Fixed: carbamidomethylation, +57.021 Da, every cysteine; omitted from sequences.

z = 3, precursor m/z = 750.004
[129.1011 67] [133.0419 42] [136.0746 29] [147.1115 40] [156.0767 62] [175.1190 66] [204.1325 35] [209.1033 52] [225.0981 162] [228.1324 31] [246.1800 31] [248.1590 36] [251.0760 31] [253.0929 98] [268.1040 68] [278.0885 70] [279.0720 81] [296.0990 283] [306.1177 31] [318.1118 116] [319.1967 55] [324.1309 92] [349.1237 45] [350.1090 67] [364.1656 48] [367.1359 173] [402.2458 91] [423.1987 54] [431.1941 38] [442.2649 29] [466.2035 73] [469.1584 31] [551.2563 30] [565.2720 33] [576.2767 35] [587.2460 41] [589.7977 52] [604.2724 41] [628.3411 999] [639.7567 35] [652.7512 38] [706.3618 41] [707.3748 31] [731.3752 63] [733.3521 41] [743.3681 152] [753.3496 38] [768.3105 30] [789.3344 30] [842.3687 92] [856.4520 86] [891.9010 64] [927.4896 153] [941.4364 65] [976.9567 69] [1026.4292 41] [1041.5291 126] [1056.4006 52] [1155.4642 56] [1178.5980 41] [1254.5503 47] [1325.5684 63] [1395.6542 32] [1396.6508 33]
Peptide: [Carbamyl]-N[Deamidated]HAVVCQGCHNAIDPEVQR (almost certain, 99%)
Monoisotopic mass: 2246.9909 Da | Intensity explained: 65% | Backbone bonds with an ion: 13 of 18 | Order not shown by the fragments: N1-H2, C6-Q7, G8-C9, P15-E16, V17-Q18
Ion assignments: 133.04 immonium C(cam), 175.12 y1, 209.10 int(HA), 228.13 int(VQ), 268.10 a2, 278.09 b2-H2O, 279.07 b2-NH3, 296.10 b2, 349.12 b3-H2O, 350.11 b3-NH3, 367.14 b3, 402.25 y3, 466.20 b4, 469.16 int(GCHN), 565.27 b5, 589.80 y10++, 628.34 y5, 652.75 b11-NH3++, 743.37 y6, 753.35 y13-H2O++, 842.37 y14++, 856.45 y7, 891.90 y15++, 927.49 y8, 941.44 y16++, 976.96 y17++, 1041.53 y9, 1178.60 y10, 1395.65 y12, 1396.65 y12 isotope

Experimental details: Sample organism: Homo sapiens. Experimental condition: clinical group: histologically normal; time: adult; material: CD4+ T cells; extract: basic reversed-phase peptide fractionation; method: basic reversed-phase fractionation, LTQ Orbitrap Elite; fraction: 12. The peptides result from digestion with trypsin. The spectra were recorded with HCD fragmentation.